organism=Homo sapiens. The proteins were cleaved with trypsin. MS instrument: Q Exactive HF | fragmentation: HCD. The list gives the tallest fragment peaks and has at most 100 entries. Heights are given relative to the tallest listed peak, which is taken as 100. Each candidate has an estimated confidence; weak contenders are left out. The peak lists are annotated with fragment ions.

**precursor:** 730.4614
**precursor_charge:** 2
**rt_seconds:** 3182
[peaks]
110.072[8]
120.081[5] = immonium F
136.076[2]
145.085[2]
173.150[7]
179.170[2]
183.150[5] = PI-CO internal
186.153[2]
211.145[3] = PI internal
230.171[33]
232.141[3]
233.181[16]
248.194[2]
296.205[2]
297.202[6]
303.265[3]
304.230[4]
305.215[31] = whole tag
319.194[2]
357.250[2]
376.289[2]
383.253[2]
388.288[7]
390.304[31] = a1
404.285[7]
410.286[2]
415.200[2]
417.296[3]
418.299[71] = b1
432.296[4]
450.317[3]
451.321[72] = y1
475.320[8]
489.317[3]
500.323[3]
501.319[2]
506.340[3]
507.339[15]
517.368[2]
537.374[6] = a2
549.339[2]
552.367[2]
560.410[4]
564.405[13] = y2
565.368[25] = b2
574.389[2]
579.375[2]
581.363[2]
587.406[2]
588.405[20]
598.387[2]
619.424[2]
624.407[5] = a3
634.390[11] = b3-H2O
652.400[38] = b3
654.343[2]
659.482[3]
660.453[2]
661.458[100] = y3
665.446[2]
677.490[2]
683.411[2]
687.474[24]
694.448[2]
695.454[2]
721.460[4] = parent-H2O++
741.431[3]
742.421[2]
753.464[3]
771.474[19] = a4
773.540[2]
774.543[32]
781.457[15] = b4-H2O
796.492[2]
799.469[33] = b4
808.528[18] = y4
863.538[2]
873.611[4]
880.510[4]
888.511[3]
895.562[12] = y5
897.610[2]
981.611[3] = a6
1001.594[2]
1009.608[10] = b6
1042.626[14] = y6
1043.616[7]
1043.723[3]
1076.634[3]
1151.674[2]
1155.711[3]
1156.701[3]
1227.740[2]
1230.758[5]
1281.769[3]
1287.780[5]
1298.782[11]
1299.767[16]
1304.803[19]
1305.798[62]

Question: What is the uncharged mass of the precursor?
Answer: 1458.908 Da; that is (m/z − 1.00728) times 2.

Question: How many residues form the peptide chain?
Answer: A total of 7 residues.

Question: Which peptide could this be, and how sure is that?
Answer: {"[+304.2071]-LFSFPIK[+304.2071]": 0.99}

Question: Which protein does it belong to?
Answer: CCR4-NOT transcription complex subunit 1 (CNOT1, A5YKK6), residues 472 to 478.

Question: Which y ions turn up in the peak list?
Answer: y1, y2, y3, y4, y5 and y6.